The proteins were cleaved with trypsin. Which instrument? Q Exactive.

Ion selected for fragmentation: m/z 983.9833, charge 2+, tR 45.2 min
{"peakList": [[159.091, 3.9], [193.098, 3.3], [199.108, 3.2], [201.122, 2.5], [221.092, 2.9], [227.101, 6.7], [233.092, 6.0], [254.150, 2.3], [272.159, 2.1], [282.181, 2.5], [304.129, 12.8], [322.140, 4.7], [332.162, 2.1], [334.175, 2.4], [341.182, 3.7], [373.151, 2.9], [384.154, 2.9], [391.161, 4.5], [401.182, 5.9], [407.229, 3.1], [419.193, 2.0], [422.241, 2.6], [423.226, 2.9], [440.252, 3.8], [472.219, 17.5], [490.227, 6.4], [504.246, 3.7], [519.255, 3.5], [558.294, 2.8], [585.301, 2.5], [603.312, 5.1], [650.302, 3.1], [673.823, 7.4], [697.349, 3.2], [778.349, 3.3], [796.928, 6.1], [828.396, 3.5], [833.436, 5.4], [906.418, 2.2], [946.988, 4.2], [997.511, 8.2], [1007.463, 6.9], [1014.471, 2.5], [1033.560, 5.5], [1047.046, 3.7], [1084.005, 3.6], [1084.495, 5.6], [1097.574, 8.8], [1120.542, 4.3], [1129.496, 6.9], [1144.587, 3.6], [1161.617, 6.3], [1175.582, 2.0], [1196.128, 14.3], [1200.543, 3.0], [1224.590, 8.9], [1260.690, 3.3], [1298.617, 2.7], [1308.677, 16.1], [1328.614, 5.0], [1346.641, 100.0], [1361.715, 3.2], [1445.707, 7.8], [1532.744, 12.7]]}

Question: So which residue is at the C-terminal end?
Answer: That is lysine (K).

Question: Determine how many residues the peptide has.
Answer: 17 residues.

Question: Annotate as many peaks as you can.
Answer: 519.255 y4, 650.302 y5, 778.349 y6, 906.418 y7, 1007.463 y8, 1120.542 y9, 1346.641 y11, 673.823 y11++, 1445.707 y12, 1532.744 y13, 322.140 b3, 201.122 y2-NH3, 1328.614 y11-H2O, 233.092 b2-H2O, 304.129 b3-H2O, 504.246 b5-H2O, 603.312 b6-H2O, 199.108 int(PE-CO), 227.101 int(PE), 254.150 int(SAL-H2O), 272.159 int(SAL), 373.151 int(WDA), 697.349 int(PELTQQ), 159.091 imm W

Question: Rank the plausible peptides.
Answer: {"YSALSVPELTQQMWDAK": "99%"}

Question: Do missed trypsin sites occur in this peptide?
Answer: Count: 0.

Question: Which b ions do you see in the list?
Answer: b3.

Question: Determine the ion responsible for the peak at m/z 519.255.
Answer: m/z 519.255 represents y4, namely the last 4 residues (WDAK), charge 1+.

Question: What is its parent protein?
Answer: Tubulin beta-4 chain (TUBB4, P24636), residues 281 to 297; it is shared, with other genes numbering 3.